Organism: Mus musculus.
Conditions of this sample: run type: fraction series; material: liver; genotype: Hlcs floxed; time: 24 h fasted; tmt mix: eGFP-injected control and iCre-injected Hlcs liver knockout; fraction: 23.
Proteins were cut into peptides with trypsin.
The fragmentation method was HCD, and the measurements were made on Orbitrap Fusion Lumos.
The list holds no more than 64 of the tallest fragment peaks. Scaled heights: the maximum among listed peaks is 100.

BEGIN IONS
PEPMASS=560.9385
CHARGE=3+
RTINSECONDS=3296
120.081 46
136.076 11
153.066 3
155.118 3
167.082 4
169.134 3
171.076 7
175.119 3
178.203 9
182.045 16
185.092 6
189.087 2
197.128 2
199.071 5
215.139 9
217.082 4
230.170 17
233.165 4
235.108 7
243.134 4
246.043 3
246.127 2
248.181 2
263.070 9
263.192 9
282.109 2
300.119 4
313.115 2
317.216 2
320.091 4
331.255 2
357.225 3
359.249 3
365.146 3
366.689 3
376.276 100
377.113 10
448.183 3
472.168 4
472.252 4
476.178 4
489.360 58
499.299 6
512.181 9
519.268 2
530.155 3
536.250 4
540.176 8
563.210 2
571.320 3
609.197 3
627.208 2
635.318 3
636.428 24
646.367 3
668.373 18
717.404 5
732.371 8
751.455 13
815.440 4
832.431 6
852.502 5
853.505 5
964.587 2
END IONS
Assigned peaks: 120.081: immonium F | 136.076: immonium Y | 171.076: internal ST-H2O | 189.087: internal ST | 199.071: b(2)-CH4SO | 217.082: internal TD | 230.170: cleaved tag | 263.070: b(2) | 313.115: b(4)-CH4SO | 320.091: b(3) | 359.249: y(1)-NH3 | 365.146: internal GGYS | 376.276: y(1) | 377.113: b(4) | 476.178: b(5)-CH4SO | 489.360: y(2) | 512.181: a(5) | 540.176: b(5) | 563.210: b(6)-CH4SO | 571.320: y(8)++ | 609.197: b(6)-H2O | 627.208: b(6) | 636.428: y(3) | 751.455: y(4) | 852.502: y(5) | 853.505: y(5) M+1
Putative IDs:
- DM(ox)GGYSTTTDFIK(tmt) [very high]
Mods: oxidation on M2 and a TMT 6/10/11-plex tag on K13 | Calculated mass: 1679.7915 Da | Precursor error: +1.3 ppm | Cleavages seen: 10 of 12 | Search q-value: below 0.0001 | Protein: Isocitrate dehydrogenase [NAD] subunit, mitochondrial (Idh3b, Q91VA7) | Protein positions: 361-373 | Organism: Mus musculus | Precursor neutral mass: 1679.794 Da | Residues whose order the peaks leave open: D1-M2